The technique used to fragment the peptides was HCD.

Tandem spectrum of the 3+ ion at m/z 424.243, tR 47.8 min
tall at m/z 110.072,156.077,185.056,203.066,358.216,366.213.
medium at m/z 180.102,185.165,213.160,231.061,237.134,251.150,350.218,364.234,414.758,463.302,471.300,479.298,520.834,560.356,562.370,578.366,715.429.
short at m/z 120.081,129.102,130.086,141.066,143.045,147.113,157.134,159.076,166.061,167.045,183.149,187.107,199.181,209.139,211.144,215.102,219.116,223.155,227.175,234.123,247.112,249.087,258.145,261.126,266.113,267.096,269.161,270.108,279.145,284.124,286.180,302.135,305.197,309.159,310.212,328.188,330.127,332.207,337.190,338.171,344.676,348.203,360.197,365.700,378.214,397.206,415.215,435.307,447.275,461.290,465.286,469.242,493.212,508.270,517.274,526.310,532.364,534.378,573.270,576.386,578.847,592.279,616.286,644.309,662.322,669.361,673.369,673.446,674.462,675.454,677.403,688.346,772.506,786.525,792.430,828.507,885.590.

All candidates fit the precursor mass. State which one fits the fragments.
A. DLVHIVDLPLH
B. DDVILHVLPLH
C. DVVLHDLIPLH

B. Counting the matched b and y ions gives 7 for A, 14 for B and 6 for C.

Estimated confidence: 99%
Fragment matches: 110.072 (imm H), 156.077 (y1+), 183.149 (LP-CO internal), 185.165 (VI-CO internal), 187.107 (DV-CO internal), 199.181 (IL-CO internal), 203.066 (a2+), 209.139 (HV-CO internal), 211.144 (LP internal), 213.160 (VI internal), 215.102 (DV internal), 227.175 (IL internal), 231.061 (b2+), 237.134 (HV internal), 251.150 (y2-H2O+), 269.161 (y2+), 302.135 (a3+), 310.212 (VLP internal), 328.188 (DVI internal), 330.127 (b3+), 348.203 (y3-H2O+), 350.218 (LHV internal), 358.216 (y6++), 364.234 (ILH internal), 366.213 (y3+), 414.758 (y7++), 447.275 (HVLP internal), 461.290 (y4-H2O+), 463.302 (VILH internal), 471.300 (y8++), 479.298 (y4+), 520.834 (y9++), 578.366 (y5+), 715.429 (y6+), 792.430 (b7+), 828.507 (y7+)